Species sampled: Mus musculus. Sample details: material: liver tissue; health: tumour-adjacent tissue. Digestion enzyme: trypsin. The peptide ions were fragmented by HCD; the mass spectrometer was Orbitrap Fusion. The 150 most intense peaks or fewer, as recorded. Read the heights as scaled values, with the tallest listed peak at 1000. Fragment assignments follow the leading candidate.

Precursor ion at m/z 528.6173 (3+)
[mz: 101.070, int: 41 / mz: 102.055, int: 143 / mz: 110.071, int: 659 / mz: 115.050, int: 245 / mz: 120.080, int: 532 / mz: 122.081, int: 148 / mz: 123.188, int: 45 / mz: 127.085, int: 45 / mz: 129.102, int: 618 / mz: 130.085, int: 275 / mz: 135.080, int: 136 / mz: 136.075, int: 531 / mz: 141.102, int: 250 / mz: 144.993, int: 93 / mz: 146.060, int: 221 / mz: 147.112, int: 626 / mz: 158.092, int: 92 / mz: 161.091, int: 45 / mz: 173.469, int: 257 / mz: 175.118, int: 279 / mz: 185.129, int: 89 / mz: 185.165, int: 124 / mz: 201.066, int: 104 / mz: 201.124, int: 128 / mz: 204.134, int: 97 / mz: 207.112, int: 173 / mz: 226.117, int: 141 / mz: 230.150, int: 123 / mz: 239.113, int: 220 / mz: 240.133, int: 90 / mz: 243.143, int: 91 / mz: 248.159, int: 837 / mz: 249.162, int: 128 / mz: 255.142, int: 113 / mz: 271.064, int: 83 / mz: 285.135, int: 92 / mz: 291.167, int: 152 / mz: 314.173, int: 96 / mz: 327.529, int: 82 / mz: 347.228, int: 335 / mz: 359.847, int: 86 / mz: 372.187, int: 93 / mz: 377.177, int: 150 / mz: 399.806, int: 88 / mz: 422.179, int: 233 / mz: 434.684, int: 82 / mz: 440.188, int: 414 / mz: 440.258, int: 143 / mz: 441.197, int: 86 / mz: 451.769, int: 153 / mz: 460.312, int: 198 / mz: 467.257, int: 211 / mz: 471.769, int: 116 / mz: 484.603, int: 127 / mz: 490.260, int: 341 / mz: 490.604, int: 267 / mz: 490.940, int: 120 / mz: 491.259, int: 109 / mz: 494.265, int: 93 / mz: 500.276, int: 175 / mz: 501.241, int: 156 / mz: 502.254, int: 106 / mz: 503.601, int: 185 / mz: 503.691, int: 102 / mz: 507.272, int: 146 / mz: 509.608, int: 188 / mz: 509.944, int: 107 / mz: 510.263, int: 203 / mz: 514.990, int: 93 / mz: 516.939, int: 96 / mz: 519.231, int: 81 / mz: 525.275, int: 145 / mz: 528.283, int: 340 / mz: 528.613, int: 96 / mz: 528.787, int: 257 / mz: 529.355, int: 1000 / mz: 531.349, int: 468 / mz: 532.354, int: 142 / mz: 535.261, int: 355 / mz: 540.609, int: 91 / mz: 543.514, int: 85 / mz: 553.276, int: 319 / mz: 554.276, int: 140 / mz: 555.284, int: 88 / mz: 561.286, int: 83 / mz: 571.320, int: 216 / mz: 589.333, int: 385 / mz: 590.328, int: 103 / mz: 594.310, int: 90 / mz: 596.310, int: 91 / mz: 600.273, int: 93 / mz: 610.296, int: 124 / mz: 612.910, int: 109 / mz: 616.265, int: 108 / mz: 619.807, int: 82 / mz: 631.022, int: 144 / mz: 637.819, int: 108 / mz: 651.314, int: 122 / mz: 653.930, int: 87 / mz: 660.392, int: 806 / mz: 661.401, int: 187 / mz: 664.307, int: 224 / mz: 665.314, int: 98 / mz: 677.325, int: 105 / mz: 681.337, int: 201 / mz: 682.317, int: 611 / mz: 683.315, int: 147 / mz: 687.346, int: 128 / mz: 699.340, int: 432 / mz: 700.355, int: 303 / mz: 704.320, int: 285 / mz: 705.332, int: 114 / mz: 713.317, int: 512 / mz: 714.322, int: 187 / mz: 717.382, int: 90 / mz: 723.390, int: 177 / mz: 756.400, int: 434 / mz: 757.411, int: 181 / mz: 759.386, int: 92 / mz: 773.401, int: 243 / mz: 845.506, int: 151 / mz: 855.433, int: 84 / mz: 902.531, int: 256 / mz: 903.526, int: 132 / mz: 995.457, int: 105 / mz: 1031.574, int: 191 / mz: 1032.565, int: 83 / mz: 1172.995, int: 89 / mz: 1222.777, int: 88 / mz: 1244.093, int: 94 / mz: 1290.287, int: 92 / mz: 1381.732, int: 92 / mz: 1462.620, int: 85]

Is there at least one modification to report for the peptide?
Yes, record a diglycine remnant of ubiquitin on K7.

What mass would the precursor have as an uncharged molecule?
Neutral mass = 3 × (m/z − 1.00728) = 1582.830 Da.

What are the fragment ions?
E immonium (102.055) | H immonium (110.071) | y1-H2O (129.102) | y1-NH3 (130.085) | y1 (147.112) | y2-H2O (230.150) | b2 (239.113) | y2 (248.159) | y2 M+1 (249.162) | int. EAL (314.173) | y3 (347.228) | b4-H2O (422.179) | b4 (440.188) | y7 2+ (451.769) | y4 (460.312) | a5 (525.275) | prec 3+ (528.613) | y5 (531.349) | y5 M+1 (532.354) | b5-H2O (535.261) | b5 (553.276) | b5 M+1 (554.276) | b5 M+2 (555.284) | y6 (660.392) | y6 M+1 (661.401) | b6-H2O (664.307) | b6-H2O M+1 (665.314) | b6 (682.317) | b6 M+1 (683.315) | y7 (902.531) | y7 M+1 (903.526) | y8 (1031.574)

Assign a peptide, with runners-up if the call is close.
HTNSLEK[GG]EALVTK 99%

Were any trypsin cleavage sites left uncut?
Missed cleavages: none.